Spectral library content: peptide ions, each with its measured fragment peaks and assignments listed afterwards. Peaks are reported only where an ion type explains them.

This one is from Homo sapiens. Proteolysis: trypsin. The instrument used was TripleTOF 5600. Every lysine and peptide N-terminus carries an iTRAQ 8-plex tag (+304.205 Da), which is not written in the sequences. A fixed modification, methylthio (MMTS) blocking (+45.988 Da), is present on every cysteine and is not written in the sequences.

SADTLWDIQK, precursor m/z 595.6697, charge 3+
159.093; 100 = imm(W)
392.242; 17 = b1+
451.316; 75 = y1+
463.277; 11 = b2+
561.368; 18 = y2-H2O+
562.349; 52 = y2-NH3+
578.302; 50 = b3+
579.375; 35 = y2+
661.347; 28 = b4-H2O+
679.355; 54 = b4+
692.459; 19 = y3+
764.445; 11 = a5+
774.432; 17 = b5-H2O+
792.441; 56 = b5+
807.492; 19 = y4+
1093.547; 28 = b7+
Estimated confidence: 0.99

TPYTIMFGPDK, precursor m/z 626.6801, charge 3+
104.054; 13 = imm(M)
305.211; 14 = intact tag
332.203; 37 = y3++
336.136; 11 = int MFG
406.258; 100 = b1+
451.316; 79 = y1+
566.341; 38 = y2+
663.389; 94 = y3+
666.377; 19 = b3+
720.421; 12 = y4+
749.411; 62 = b4-H2O+
767.422; 52 = b4+
862.500; 14 = b5-H2O+
867.484; 48 = y5+
880.505; 64 = b5+
998.536; 14 = y6+
1011.549; 40 = b6+
Estimated confidence: 0.99

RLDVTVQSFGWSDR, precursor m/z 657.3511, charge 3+
158.092; 24 = y1-NH3+
175.122; 100 = y1+
305.214; 29 = intact tag
345.221; 60 = b3++
436.267; 24 = b5-H2O++
445.274; 30 = b5++
558.842; 26 = b7++
620.276; 40 = y5+
672.398; 27 = b3-NH3+
689.414; 28 = b3+
767.347; 63 = y6+
854.394; 34 = y7+
871.546; 37 = b5-H2O+
982.451; 20 = y8+
Estimated confidence: 0.98

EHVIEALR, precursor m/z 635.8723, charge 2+
110.072; 81 = imm(H)
175.118; 100 = y1+
359.246; 29 = y3+
543.312; 23 = a2+
571.304; 35 = b2+
601.375; 52 = y5+
783.478; 17 = b4+
837.479; 92 = y7+
Estimated confidence: 0.99